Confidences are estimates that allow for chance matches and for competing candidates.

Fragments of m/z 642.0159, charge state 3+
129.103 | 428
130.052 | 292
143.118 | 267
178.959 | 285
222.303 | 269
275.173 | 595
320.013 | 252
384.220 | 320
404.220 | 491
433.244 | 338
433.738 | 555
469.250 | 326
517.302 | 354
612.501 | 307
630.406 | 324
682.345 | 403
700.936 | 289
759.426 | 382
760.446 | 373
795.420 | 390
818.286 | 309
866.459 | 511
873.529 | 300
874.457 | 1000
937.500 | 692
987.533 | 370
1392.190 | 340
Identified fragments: y8 at 874.46, b9 at 937.50, y3 at 275.17, b8++ at 433.74, b8 at 866.46, y4 at 404.22, y1-H2O at 129.10, b6 at 682.35, b7 at 795.42, y7 at 759.43, y9 at 987.53, y5 at 517.30, b9++ at 469.25
Proposed peptide: AKMHDVLAALDELLEAGK [very high]
Modifications: none
Calculated monoisotopic mass: 1923.0135 Da
Explained intensity: 60%
Bond coverage: 9 of 17
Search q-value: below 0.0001
Stretches of unproven order: A1-V6, E12-L13, A16-K18

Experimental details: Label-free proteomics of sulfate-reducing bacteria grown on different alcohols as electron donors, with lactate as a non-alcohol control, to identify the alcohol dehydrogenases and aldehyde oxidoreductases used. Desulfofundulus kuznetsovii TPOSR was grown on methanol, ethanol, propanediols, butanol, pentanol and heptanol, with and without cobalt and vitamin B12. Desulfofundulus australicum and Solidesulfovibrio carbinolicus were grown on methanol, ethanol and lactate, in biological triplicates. Experimental condition: material: cells; genotype: wild type; treatment: electron donor: ethanol; dose: 20 mM; medium: sulfate basal medium with cobalt and vitamin B12; time: mid-exponential phase. The proteins underwent trypsin digestion. Fragment spectra were generated by HCD and measured on Orbitrap Exploris 480.